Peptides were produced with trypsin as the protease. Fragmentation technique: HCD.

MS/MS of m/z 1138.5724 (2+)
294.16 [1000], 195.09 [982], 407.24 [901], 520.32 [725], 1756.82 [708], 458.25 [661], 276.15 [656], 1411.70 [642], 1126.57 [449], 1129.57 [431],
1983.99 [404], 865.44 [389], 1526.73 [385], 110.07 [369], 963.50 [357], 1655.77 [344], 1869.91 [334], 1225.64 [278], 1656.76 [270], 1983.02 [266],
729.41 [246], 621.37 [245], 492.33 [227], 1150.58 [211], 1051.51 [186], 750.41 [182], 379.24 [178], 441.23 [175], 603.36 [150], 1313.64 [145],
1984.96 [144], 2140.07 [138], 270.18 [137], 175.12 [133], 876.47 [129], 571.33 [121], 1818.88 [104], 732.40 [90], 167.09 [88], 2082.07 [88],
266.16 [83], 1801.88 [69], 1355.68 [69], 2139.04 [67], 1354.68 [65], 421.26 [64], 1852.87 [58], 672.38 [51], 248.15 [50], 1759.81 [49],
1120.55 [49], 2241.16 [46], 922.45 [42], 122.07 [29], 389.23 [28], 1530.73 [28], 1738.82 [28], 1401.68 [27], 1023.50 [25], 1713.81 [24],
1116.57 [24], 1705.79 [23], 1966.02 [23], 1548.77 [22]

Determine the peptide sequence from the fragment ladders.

The precursor appears at m/z 1138.5724 with charge 2+; its neutral mass is 2275.130 Da.

y series, C-terminal end first, starting from the mass of water plus a proton (19.018):
y1 175.12: +156.10 = R
y3 458.25: +283.13 = a gap that could be P + W
y4 571.33: +113.08 = L/I
y5 672.38: +101.05 = T
y6 729.41: +57.03 = G
y7 876.47: +147.06 = F
y8 963.50: +87.03 = S
y9 1126.57: +163.07 = Y
y10 1225.64: +99.07 = V
y11 1354.68: +129.04 = E
y12 1411.70: +57.02 = G
y13 1526.73: +115.03 = D
y14 1655.77: +129.04 = E
y15 1756.82: +101.05 = T
y16 1869.91: +113.09 = L/I
y18 2082.07: +212.16 = a gap that could be L/I + V
Gap from the last y ion to MH+: 194.07 = a gap that could be G + H

The b series is read from the N-terminus and starts from a proton (1.007):
b2 195.09: +194.08 = a gap that could be G + H
b3 294.16: +99.07 = V
b4 407.24: +113.08 = L/I
b5 520.32: +113.08 = L/I
b6 621.37: +101.05 = T
b7 750.41: +129.04 = E
b8 865.44: +115.03 = D
b(n) 1051.51: +186.07 = a gap that could be W, or A + D, or E + G
b(n) 1150.58: +99.07 = V
b(n) 1313.64: +163.06 = Y
b(n) 1818.88: +505.24 = an unresolved gap
Subtracting water and the last b ion from MH+: 439.25 = an unresolved gap

Together the steps give [194.08 Da]VLLTEDGEVYSFGTL[283.13 Da]R, with each open stretch written as its mass. L stands for leucine or isoleucine, which have the same mass.

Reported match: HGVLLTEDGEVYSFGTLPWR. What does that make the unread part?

194.08 Da is HG, whose residues add up to 194.080.
283.13 Da is PW, whose residues add up to 283.132.
Total: 2275.127 Da calculated, 2275.130 Da from the precursor.

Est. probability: 0.99
Peak assignments:
* 175.12 = y1
* 458.25 = y3
* 571.33 = y4
* 672.38 = y5
* 729.41 = y6
* 876.47 = y7
* 963.50 = y8
* 1126.57 = y9
* 1225.64 = y10
* 1354.68 = y11
* 1411.70 = y12
* 1526.73 = y13
* 1655.77 = y14
* 1756.82 = y15
* 1869.91 = y16
* 2082.07 = y18
* 195.09 = b2
* 294.16 = b3
* 407.24 = b4
* 520.32 = b5
* 621.37 = b6
* 750.41 = b7
* 865.44 = b8
* 1051.51 = b10
* 1150.58 = b11
* 1313.64 = b12
* 1818.88 = b17
* 441.23 = y3-NH3
* 1738.82 = y15-H2O
* 1852.87 = y16-NH3
* 276.15 = b3-H2O
* 389.23 = b4-H2O
* 603.36 = b6-H2O
* 732.40 = b7-H2O
* 167.09 = a2
* 266.16 = a3
* 379.24 = a4
* 492.33 = a5
* 1129.57 = parent-H2O++
* 270.18 = GVL internal
* 110.07 = imm H
* 1355.68 = y11 iso1